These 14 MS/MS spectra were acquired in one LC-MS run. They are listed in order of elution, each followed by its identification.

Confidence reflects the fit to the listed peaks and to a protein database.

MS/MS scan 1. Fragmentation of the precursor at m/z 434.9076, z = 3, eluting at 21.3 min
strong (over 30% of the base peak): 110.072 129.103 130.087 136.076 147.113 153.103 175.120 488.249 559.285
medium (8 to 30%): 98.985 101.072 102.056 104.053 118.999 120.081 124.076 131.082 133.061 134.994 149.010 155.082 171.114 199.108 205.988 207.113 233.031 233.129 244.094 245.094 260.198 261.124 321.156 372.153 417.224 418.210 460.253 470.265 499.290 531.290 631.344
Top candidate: TRTEALDQQIK
Estimated confidence: 0.99
Calculated monoisotopic mass: 1301.6939 Da; Precursor error: +5.4 ppm; Share of listed intensity explained: 41%; Protein's organism: Kuenenia stuttgartiensis; Observed mass: 1301.701 Da; Order not fixed by the main ion series: T1-E4, D7-Q9
Peaks accounted for:
129.103  y1-18
559.285  b5
488.249  b4
147.113  y1
130.087  y1-17
631.344  y5
372.153  internal DQQ
531.290  a5
101.072  imm. Q
260.198  y2
499.290  y4-17
102.056  imm. E
460.253  a4

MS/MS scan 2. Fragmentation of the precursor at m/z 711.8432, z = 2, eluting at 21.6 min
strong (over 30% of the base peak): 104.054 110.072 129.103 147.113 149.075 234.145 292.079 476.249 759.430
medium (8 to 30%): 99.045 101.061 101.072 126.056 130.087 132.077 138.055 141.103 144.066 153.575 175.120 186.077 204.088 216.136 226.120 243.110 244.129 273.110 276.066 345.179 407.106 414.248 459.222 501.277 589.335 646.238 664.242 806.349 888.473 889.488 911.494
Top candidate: MC(+57.02)DKEGIINQSK
Estimated confidence: 0.99
Calculated monoisotopic mass: 1421.6643 Da; Precursor error: +5.3 ppm; Share of listed intensity explained: 58%; Observed mass: 1421.672 Da; Order not fixed by the main ion series: M1-C2, G6-I7, N9-Q10
Peaks accounted for:
129.103  y1-18
104.054  imm. M
476.249  y4
759.430  y7
234.145  y2
292.079  b2
147.113  y1
345.179  y3-17
276.066  internal C(+57.02)D
407.106  b3
243.110  internal NQ
244.129  internal DK
130.087  y1-17
664.242  b5
589.335  y5
216.136  y2-18
888.473  y8
101.072  imm. Q
459.222  y4-17
646.238  b5-18

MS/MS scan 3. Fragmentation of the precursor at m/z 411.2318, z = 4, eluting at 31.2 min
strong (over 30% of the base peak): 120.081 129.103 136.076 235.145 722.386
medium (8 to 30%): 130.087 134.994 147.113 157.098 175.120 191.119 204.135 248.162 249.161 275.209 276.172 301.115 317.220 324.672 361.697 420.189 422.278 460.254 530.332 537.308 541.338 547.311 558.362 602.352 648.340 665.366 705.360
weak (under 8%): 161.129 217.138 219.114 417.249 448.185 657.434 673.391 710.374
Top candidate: KYKEETVPHLIER
Estimated confidence: 0.90
Calculated monoisotopic mass: 1640.8886 Da; Precursor error: +5.8 ppm; Share of listed intensity explained: 16%; Protein's organism: Kuenenia stuttgartiensis; Observed mass: 1640.898 Da; Order not fixed by the main ion series: K1-E4, E5-H9, I11-E12
Peaks accounted for:
136.076  imm. Y
175.120  y1
547.311  y9^2+
530.332  y4
417.249  y3

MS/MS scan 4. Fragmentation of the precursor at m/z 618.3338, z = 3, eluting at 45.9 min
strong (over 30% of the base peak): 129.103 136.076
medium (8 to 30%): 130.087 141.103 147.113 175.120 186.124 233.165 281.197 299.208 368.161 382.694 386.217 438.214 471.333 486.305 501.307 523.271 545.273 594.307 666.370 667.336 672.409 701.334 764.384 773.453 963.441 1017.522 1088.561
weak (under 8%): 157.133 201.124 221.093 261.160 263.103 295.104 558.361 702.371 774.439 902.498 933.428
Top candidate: GKIFGYVADETNSPVKK
Estimated confidence: 0.99
Calculated monoisotopic mass: 1851.9731 Da; Precursor error: +3.5 ppm; Share of listed intensity explained: 64%; Protein's organism: Kuenenia stuttgartiensis; Observed mass: 1851.980 Da; Order not fixed by the main ion series: G1-K2, F4-Y6, P14-K16
Peaks accounted for:
129.103  y1-18
136.076  imm. Y
186.124  b2
1088.561  y10
147.113  y1
130.087  y1-17
471.333  y4
1017.522  y9
281.197  b3-18
368.161  internal FGY
667.336  y12-17^2+
666.370  b6
233.165  internal IF-28
299.208  b3
141.103  b3-18^2+
773.453  y7
672.409  y6
221.093  internal GY
902.498  y8
558.361  y5
261.160  internal IF

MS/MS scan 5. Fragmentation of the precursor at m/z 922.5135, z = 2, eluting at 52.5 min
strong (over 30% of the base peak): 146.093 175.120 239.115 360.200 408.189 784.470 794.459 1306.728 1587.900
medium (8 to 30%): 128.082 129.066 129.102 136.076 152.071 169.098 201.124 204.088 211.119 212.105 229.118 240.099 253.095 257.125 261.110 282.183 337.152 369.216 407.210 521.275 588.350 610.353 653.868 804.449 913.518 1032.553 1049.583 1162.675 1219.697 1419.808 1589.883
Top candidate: QQPALSGLQHPVATLQR
Estimated confidence: 0.99
Calculated monoisotopic mass: 1843.0064 Da; Precursor error: +3.3 ppm; Share of listed intensity explained: 72%; Protein's organism: Kuenenia stuttgartiensis; Observed mass: 1843.012 Da; Order not fixed by the main ion series: P3-A4, Q9-H10, P11-V12, A13-Q16
Peaks accounted for:
784.470  y7
1587.900  y15
1306.728  y12
794.459  y15^2+
239.115  b2-18
408.189  b4-17
175.120  y1
240.099  b2-17
257.125  b2
1219.697  y11
337.152  b3-17
1419.808  y13
588.350  y5
169.098  internal PA
913.518  p-18^2+
1049.583  y9
369.216  internal PALS
521.275  b5-17
653.868  y12^2+
610.353  y11^2+
282.183  internal PAL
201.124  internal LS
1032.553  y9-17
1162.675  y10
407.210  b4-18

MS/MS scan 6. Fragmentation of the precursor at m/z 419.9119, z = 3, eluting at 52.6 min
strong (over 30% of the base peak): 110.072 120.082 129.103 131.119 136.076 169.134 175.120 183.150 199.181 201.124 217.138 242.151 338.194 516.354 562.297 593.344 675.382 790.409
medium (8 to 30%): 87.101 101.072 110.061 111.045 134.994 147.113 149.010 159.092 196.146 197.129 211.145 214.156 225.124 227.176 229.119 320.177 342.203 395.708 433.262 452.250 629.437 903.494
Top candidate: IQLLDLGSKDR
Estimated confidence: 0.99
Calculated monoisotopic mass: 1256.7089 Da; Precursor error: +4.0 ppm; Share of listed intensity explained: 40%; Observed mass: 1256.714 Da; Order not fixed by the main ion series: I1-Q2, G7-D10
Peaks accounted for:
562.297  y5
175.120  y1
790.409  y7
675.382  y6
338.194  y6^2+
242.151  b2
452.250  y8^2+
903.494  y8
214.156  a2
225.124  b2-17
395.708  y7^2+
342.203  internal LLD
101.072  imm. Q

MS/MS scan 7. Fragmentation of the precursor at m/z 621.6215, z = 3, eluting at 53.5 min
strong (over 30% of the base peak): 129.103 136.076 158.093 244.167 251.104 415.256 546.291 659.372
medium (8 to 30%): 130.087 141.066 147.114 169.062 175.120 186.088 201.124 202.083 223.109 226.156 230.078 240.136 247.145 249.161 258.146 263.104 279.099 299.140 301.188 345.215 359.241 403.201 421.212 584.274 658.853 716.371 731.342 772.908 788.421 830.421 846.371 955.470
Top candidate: KEYYFDNDELSNTPK
Estimated confidence: 0.99
Calculated monoisotopic mass: 1861.8370 Da; Precursor error: +3.0 ppm; Share of listed intensity explained: 61%; Observed mass: 1861.843 Da; Order not fixed by the main ion series: K1-E2, N7-D8, S11-N12
Peaks accounted for:
136.076  imm. Y
244.167  y2
546.291  y5
129.103  y1-18
659.372  y6
147.114  y1
584.274  b4
421.212  b3
258.146  b2
240.136  b2-18
201.124  internal LS
226.156  y2-18
788.421  y7
130.087  y1-17
345.215  y3
846.371  b6
230.078  internal DN
731.342  b5
403.201  b3-18
202.083  internal SN
263.104  internal FD

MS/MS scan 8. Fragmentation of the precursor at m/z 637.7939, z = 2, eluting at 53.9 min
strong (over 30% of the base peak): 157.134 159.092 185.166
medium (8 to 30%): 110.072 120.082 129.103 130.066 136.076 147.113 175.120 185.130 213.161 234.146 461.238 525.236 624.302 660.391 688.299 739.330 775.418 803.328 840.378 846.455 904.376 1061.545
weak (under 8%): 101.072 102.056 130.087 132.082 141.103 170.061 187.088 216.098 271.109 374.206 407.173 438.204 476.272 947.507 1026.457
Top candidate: ALWTDYSGM(+15.99)SK
Estimated confidence: 0.99
Calculated monoisotopic mass: 1273.5649 Da; Precursor error: +6.6 ppm; Share of listed intensity explained: 62%; Protein's organism: Kuenenia stuttgartiensis; Observed mass: 1273.573 Da; Order not fixed by the main ion series: A1-L2, G8-M9
Peaks accounted for:
159.092  imm. W
157.134  a2
129.103  y1-18
136.076  imm. Y
185.130  b2
840.378  y8-64
904.376  y8
803.328  y7
525.236  y5
688.299  y6
739.330  y7-64
624.302  y6-64
147.113  y1
461.238  y5-64
234.146  y2
438.204  y4
1026.457  y9-64
130.087  y1-17
374.206  y4-64
Likely also present: IVNTADAIMVAR [z=2] - y1 175.120, b2 213.161, y6 660.391, y7 775.418, y8 846.455, y9 947.507, y10 1061.545

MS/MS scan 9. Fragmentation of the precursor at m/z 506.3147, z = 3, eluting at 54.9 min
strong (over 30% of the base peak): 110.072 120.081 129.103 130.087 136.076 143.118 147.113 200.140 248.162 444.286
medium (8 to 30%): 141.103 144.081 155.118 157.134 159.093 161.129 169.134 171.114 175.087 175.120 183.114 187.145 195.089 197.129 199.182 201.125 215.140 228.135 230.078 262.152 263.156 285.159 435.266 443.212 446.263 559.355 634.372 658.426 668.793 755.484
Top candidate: NLLVGHQVIVPVTK
Estimated confidence: 0.90
Calculated monoisotopic mass: 1515.9137 Da; Precursor error: +5.6 ppm; Share of listed intensity explained: 41%; Observed mass: 1515.922 Da; Order not fixed by the main ion series: N1-L2, L3-H6, Q7-V10, P11-V12
Peaks accounted for:
129.103  y1-18
200.140  a2
110.072  imm. H
147.113  y1
444.286  y4
130.087  y1-17
248.162  y2
228.135  b2
634.372  b6

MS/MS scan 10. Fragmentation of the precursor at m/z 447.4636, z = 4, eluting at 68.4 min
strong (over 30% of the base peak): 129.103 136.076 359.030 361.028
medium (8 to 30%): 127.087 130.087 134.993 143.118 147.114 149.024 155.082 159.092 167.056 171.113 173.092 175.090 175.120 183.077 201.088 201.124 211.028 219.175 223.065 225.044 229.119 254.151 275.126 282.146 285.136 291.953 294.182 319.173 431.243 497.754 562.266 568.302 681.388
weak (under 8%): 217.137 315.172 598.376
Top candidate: EAVETNMEAMIHHFK
Estimated confidence: 0.90
Calculated monoisotopic mass: 1785.8178 Da; Precursor error: +4.2 ppm; Share of listed intensity explained: 31%; Protein's organism: Kuenenia stuttgartiensis; Observed mass: 1785.825 Da; Order not fixed by the main ion series: E1-A2, V3-M10
Peaks accounted for:
129.103  y1-18
147.114  y1
568.302  y4
130.087  y1-17
201.088  b2
431.243  y3
294.182  y2
681.388  y5
173.092  a2
183.077  b2-18
282.146  b3-18
497.754  y8-18^2+

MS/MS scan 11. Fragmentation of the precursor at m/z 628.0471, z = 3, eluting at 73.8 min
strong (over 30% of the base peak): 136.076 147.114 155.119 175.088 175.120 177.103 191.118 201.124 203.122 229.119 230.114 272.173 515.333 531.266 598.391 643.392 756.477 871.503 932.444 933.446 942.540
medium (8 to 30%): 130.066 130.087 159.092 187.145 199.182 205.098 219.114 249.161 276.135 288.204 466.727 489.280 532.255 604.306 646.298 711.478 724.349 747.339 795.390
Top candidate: KKDIIITQADIQNLIR
Estimated confidence: 0.99
Calculated monoisotopic mass: 1881.1047 Da; Precursor error: +7.8 ppm; Share of listed intensity explained: 29%; Protein's organism: Kuenenia stuttgartiensis; Observed mass: 1881.119 Da; Order not fixed by the main ion series: K1-I5, T7-Q8, N13-L14
Peaks accounted for:
175.120  y1
942.540  y8
643.392  y5
871.503  y7
756.477  y6
598.391  b5
515.333  y4
288.204  y2
711.478  b6

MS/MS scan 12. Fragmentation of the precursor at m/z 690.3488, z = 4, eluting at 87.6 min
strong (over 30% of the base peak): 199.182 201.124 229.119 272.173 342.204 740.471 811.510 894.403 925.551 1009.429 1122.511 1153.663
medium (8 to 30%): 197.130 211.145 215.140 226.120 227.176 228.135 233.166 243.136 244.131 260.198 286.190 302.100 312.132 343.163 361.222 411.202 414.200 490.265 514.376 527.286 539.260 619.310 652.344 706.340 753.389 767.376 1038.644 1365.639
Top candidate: TISSHVQIDEGLIDKIDGMSEESVR
Estimated confidence: 0.90
Calculated monoisotopic mass: 2757.3491 Da; Precursor error: +6.2 ppm; Share of listed intensity explained: 32%; Protein's organism: Kuenenia stuttgartiensis; Observed mass: 2757.366 Da; Order not fixed by the main ion series: T1-I2, S3-Q7, I8-I13, D14-K15, G18-M19, S23-R25
Peaks accounted for:
342.204  internal LID
1009.429  y9
894.403  y8
1122.511  y10
215.140  b2
706.340  y6
312.132  internal SSH
490.265  y4
361.222  y3
1365.639  y12
411.202  internal SSHV
753.389  b7
619.310  y5
197.130  b2-18
302.100  internal DEG

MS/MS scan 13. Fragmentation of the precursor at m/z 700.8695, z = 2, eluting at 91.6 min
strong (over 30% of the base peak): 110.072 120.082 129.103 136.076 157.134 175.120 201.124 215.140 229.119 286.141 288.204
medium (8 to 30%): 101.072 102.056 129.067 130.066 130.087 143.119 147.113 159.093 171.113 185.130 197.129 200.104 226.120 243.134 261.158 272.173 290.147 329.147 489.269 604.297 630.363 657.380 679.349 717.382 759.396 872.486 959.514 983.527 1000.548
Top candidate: EIAQEILDDLNK
Estimated confidence: 0.99
Calculated monoisotopic mass: 1399.7195 Da; Precursor error: +3.5 ppm; Share of listed intensity explained: 26%; Protein's organism: Kuenenia stuttgartiensis; Observed mass: 1399.724 Da; Order not fixed by the main ion series: E1-I2, A3-Q4, E5-I6, D9-L10
Peaks accounted for:
215.140  a2
129.103  y1-18
101.072  imm. Q
243.134  b2
261.158  y2
147.113  y1
102.056  a1
717.382  y6
130.087  y1-17
604.297  y5
489.269  y4
959.514  y8
Likely also present: DLGIQLENIDIR [z=2] - y1 175.120, b2 229.119, b3 286.141, y2 288.204, y5 630.363, y7 872.486, y8 1000.548

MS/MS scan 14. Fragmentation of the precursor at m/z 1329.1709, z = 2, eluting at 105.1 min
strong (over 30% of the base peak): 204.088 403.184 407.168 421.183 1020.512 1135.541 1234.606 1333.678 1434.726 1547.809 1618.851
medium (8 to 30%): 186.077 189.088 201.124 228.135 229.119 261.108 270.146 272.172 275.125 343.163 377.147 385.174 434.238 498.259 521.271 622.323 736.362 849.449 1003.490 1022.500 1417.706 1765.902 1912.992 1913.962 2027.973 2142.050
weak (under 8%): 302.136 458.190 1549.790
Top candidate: TSVDINDFFAITVVDGNLNTSSTAR
Estimated confidence: 0.90
Calculated monoisotopic mass: 2656.2980 Da; Precursor error: +11.0 ppm; Share of listed intensity explained: 75%; Protein's organism: Kuenenia stuttgartiensis; Observed mass: 2656.327 Da; Order not fixed by the main ion series: T1-S2, V3-D4, N6-D7, G16-N17, S22-R25
Peaks accounted for:
1020.512  y10
1434.726  y14
1234.606  y12
1547.809  y15
1618.851  y16
1135.541  y11
403.184  b4
1333.678  y13
1765.902  y17
622.323  y6
201.124  internal TV
189.088  b2
229.119  internal DI
270.146  b3-18
736.362  y7
377.147  internal NDF
521.271  y5
1912.992  y18
343.163  internal DIN
849.449  y8
228.135  internal IN
385.174  b4-18
434.238  y4
498.259  b5-18
2142.050  y20
1003.490  y10-17
1417.706  y14-17
302.136  internal SVD
458.190  internal DIND

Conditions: Organisms in this study: Candidatus Kuenenia stuttgartensis and Candidatus Brocadia sapporoensis. Sample conditions: material: enrichment culture biomass. Enzyme used for proteolysis: trypsin. MS instrument: Q Exactive | fragmentation: HCD.